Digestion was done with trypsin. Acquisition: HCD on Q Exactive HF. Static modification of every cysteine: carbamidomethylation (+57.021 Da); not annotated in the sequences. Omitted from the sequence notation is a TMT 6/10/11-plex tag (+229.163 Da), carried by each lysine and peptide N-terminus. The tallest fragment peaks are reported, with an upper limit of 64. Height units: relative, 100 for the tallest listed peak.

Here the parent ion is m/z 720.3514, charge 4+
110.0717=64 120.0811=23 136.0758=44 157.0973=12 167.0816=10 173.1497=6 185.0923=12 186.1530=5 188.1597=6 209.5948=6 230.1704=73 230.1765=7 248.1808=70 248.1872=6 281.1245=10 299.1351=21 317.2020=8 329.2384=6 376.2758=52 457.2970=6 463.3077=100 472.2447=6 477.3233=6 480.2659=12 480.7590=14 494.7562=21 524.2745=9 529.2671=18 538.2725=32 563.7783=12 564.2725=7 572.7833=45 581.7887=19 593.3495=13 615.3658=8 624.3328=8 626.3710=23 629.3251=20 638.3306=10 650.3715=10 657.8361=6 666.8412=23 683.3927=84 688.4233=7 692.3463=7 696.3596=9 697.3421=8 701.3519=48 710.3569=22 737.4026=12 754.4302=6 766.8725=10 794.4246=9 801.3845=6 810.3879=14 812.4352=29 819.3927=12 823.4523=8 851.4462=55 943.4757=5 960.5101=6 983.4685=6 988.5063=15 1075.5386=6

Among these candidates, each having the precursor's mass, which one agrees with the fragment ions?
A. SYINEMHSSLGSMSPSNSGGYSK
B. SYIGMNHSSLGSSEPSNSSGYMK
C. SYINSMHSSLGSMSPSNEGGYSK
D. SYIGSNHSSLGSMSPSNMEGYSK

D fits best. A count of matched b and y ions gives 7 for A, 5 for B, 8 for C and 24 for D.

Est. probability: 0.99
Explained peaks: {"463.3077": "y2+", "683.3927": "y4+", "230.1704": "intact tag", "110.0717": "H immonium", "851.4462": "b6+", "376.2758": "y1+", "701.3519": "b12-H2O++", "572.7833": "y8++", "136.0758": "Y immonium", "538.2725": "b8++", "812.4352": "y5+", "666.8412": "b11++", "626.3710": "y3+", "710.3569": "b12++", "494.7562": "b7++", "299.1351": "internal PSN", "629.3251": "b10-H2O++", "581.7887": "b9++", "529.2671": "y7++", "988.5063": "b7+", "810.3879": "b14-H2O++", "593.3495": "b3+", "737.4026": "b5+", "819.3927": "b14++", "480.2659": "b2+", "157.0973": "internal SP-CO", "563.7783": "y8-H2O++", "185.0923": "internal SP", "650.3715": "b4+", "281.1245": "internal PSN-H2O", "638.3306": "b10++", "167.0816": "internal SP-H2O", "766.8725": "b13-H2O++", "794.4246": "y5-H2O+", "317.2020": "b1+", "823.4523": "a6+", "472.2447": "y6++", "960.5101": "a7+", "1075.5386": "b8+", "657.8361": "b11-H2O++", "943.4757": "y6+"}